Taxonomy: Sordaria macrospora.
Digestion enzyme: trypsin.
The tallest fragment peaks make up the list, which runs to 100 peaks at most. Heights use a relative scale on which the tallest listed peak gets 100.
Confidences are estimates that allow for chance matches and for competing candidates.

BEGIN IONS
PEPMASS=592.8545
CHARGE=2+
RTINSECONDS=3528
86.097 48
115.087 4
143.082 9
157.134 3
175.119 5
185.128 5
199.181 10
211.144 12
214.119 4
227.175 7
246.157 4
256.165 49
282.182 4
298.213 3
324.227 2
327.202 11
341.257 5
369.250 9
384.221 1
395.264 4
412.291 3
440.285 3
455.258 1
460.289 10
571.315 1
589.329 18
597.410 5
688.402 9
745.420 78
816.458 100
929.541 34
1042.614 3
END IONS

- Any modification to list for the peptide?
  None to report.

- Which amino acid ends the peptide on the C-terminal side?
  Arginine (R).

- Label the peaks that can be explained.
  175.119	y1 +R
246.157	y2 +A
460.289	y4 +TL
589.329	y5 +E
688.402	y6 +V
745.420	y7 +G
816.458	y8 +A
929.541	y9 +L
1042.614	y10 +L
143.082	b2 +AA
256.165	b3 +L
369.250	b4 +L
440.285	b5 +A
571.315	y5-H2O
115.087	a2
341.257	a4
412.291	a5
157.134	internal AL-CO
185.128	internal AL
199.181	internal LL-CO
227.175	internal LL
298.213	internal ALL
86.097	Imm-L/I

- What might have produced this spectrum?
  AALLAGVETLAR
Confidence: confident
Alternatives: nothing close

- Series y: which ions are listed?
  y1, y2, y4, y5, y6, y7, y8, y9 and y10.

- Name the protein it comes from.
  Heat shock protein 60 (SMACR_02337, A0A8S8ZTK5), residues 37 to 48.

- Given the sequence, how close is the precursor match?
  The m/z calculates to 592.8535, so the error is +1.7 ppm.

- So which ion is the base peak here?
  Peak at m/z 816.458, assigned y8: the last 8 residues (AGVETLAR), charge 1+.